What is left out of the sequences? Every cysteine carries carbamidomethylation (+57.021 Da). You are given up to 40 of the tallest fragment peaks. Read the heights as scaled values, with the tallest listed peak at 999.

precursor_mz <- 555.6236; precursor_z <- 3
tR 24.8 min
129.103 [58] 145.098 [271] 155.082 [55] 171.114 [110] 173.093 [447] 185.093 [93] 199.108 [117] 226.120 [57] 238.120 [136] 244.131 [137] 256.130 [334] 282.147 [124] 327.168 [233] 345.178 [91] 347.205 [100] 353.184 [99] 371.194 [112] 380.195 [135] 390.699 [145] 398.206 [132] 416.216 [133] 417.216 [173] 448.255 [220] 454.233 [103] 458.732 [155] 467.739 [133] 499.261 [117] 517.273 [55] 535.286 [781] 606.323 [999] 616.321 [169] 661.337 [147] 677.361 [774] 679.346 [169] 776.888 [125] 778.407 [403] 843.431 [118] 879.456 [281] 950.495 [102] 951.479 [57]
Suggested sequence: ATTAAPTTATTAASTTAR
Confidence: confident, 98%
Close rivals: none
Elemental formula: C67H117N21O28
Monoisotopic mass: 1663.8377 Da
Precursor error: +6.8 ppm
Intensity explained: 75%
Bond coverage: 11 of 17
Source protein: Mucin-like protein 1 (MUCL1, Q96DR8)
Location: 53-70
Measured neutral mass: 1663.849 Da
Residues the ladder does not order: A1-T2, T3-A4, P6-T8, T16-R18
Labelled peaks: 347.205 y(3); 448.255 y(4); 535.286 y(5); 606.323 y(6); 677.361 y(7); 778.407 y(8); 879.456 y(9); 950.495 y(10); 173.093 b(2); 345.178 b(4); 416.216 b(5); 517.273 y(5)-18; 616.321 y(13)-18^2; 155.082 b(2)-18; 256.130 b(3)-18; 327.168 b(4)-18; 398.206 b(5)-18; 145.098 a(2); 171.114 internal PT-28; 199.108 internal PT; 226.120 internal TAA-18; 244.131 internal TAA; 371.194 internal APTT

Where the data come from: In terms of species, the sample is from Homo sapiens. The spectra were recorded with HCD fragmentation.